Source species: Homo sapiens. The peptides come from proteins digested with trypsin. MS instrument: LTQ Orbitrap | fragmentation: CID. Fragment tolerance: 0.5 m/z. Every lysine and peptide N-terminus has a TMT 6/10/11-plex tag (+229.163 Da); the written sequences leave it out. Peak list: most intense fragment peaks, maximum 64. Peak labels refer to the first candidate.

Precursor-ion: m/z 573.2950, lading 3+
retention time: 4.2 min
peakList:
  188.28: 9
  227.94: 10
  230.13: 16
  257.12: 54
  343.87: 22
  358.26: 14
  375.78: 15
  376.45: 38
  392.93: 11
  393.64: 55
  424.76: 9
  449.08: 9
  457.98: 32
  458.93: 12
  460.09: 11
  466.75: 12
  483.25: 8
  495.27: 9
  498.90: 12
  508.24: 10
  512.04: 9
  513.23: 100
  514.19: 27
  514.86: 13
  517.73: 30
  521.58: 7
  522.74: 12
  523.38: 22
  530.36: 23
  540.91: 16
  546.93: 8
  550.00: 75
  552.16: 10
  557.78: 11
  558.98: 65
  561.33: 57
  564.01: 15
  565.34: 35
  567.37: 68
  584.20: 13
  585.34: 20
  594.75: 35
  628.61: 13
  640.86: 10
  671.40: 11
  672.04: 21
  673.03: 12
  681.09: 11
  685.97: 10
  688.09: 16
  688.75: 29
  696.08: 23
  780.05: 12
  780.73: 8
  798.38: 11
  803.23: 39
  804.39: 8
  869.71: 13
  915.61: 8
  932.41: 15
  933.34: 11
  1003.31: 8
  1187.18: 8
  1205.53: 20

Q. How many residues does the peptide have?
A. The peptide has 12 residues.

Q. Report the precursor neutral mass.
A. 1716.863 Da; that is (m/z − 1.00728) times 3.

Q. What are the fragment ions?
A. y1+ +K 376.45, y2+ +H 513.23, y2++ 257.12, y3+ +A 584.20, y6+ +ETT 915.61, y9++ +SAD 594.75, y11++ +GD 681.09, b1+ +Q 358.26, b3+ +GD 530.36, b6+ +SAD 803.23, b7+ +E 932.41, b7++ 466.75, b8++ +T 517.73, b10+ +TA 1205.53, y2-H2O+ 495.27, b8-H2O++ 508.24, b9-H2O++ 558.98, y5++ or b6-H2O++ 393.64, b7-H2O++ or y6++ 457.98, b11++ or y11-H2O++ 672.04, y2+ isotope 514.19, b6+ isotope 804.39

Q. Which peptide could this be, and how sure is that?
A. QGDSADETTAHK
Chance of being right: 99%
Alternatives: nothing close

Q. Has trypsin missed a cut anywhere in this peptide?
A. No site was missed.

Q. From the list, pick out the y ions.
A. y1, y2, y3, y6, y9 and y11.